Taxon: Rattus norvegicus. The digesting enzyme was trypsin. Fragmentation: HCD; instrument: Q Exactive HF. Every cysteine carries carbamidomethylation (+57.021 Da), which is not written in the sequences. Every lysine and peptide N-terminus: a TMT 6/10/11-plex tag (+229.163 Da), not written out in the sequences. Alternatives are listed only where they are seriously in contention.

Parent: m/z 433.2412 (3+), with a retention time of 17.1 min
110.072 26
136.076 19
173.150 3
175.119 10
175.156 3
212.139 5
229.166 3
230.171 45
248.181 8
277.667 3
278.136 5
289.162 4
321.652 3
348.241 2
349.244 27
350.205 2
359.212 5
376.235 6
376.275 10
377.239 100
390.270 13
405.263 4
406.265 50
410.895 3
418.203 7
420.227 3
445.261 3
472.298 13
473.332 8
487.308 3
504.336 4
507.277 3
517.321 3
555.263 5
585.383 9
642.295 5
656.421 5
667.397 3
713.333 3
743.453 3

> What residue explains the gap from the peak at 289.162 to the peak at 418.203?
The gap is 129.041, which matches glutamate (E), residue mass 129.043.

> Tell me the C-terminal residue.
Residue: arginine (R).

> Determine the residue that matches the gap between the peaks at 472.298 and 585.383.
The observed gap, 113.085, agrees with the residue mass of leucine or isoleucine (L/I), 113.084.

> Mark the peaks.
110.07 is imm(H) | 175.12 is y1 | 230.17 is whole tag | 278.14 is y4++ | 289.16 is y2 | 321.65 is y5++ | 359.21 is b1 | 418.20 is y3 | 472.30 is b2 | 555.26 is y4 | 585.38 is b3 | 642.30 is y5 | 656.42 is b4 | 713.33 is y6 | 743.45 is b5

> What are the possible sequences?
ELLASHENR, almost certain, 99%

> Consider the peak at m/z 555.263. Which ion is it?
m/z 555.263 represents y4, namely the last 4 residues (HENR), charge 1+.